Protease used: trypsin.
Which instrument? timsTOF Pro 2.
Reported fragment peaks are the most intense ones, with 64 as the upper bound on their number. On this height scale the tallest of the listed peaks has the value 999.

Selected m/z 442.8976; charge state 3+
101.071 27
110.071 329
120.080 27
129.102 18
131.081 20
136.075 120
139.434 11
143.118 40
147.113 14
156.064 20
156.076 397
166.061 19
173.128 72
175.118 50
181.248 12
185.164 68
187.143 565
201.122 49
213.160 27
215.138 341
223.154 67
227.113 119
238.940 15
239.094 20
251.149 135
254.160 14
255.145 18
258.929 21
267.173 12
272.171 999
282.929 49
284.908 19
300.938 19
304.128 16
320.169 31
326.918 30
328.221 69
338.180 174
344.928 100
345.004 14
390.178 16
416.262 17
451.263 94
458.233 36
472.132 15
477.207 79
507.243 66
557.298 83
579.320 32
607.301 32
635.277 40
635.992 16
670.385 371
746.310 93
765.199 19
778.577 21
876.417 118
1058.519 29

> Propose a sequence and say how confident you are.
LSLHIQSASYAH
Confidence in the match: high

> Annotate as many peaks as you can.
156.076 → y1
110.071 → imm. H
338.180 → internal SLH
136.075 → imm. Y
227.113 → y2
876.417 → y8
451.263 → b4
746.310 → y7-17
477.207 → y4
173.128 → a2
507.243 → y9^2+
201.122 → b2
635.277 → y6
607.301 → y11^2+
320.169 → internal SLH-18
101.071 → imm. Q
390.178 → y3